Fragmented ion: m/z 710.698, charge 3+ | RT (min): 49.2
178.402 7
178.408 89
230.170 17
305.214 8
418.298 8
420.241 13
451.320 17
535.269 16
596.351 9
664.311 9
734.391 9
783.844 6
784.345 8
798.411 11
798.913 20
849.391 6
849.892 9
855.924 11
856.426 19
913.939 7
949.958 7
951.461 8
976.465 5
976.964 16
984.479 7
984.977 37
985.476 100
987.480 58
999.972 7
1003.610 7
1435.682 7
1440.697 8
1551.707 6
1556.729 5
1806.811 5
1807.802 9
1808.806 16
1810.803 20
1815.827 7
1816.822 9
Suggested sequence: unknown
Precursor neutral mass: 2129.072 Da

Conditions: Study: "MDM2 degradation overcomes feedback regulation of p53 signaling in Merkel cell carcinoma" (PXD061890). Sample origin: Homo sapiens. The protein sample was treated with trypsin for digestion. Note that the data were acquired on Orbitrap Fusion Lumos with HCD fragmentation.